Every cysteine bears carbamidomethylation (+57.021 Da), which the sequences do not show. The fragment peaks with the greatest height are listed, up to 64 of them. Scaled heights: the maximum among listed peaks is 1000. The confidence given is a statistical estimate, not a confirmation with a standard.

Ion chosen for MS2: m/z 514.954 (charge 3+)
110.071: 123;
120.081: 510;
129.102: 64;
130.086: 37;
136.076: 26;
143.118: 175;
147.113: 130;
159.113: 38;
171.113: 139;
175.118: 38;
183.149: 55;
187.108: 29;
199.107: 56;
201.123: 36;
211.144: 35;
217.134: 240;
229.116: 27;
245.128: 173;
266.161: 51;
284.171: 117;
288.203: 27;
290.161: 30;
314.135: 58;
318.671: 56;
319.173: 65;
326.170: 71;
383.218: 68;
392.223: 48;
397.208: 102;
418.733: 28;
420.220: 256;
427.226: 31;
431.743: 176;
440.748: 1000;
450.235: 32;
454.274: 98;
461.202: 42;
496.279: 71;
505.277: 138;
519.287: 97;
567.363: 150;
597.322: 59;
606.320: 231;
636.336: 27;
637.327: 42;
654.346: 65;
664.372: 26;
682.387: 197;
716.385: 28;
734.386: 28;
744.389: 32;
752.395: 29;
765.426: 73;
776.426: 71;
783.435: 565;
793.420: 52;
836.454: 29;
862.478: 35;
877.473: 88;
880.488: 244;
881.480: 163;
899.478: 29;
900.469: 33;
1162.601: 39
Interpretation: AVPLDAVTGLSVTSGR
Confidence in the match: 0.99
Chemical formula: C66H115N19O23; Theoretical neutral mass: 1541.8413 Da; Cleavages seen: 10 of 15; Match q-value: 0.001; Source protein: Myosin IG (Myo1g, A0A0G2K6E3); Organism: Rattus norvegicus; Precursor neutral mass: 1541.840 Da
Fragment ions: 420.220 y4; 606.320 y6; 143.118 a2; 171.113 b2; 519.287 y5; 877.473 y9; 496.279 b5; 776.426 y8; 319.173 y3; 1162.601 y12; 175.118 y1

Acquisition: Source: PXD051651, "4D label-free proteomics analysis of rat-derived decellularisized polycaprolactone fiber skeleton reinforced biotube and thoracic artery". Derived from Rattus norvegicus. The study profiles the proteins in two decellularized rat-derived scaffolds to judge their capacity to induce vascular regeneration as vascular grafts. It compares a decellularized polycaprolactone fiber skeleton reinforced biotube with decellularized thoracic artery using label-free proteomics. Cleaved with trypsin. Note that the data were acquired on Orbitrap Fusion with HCD fragmentation.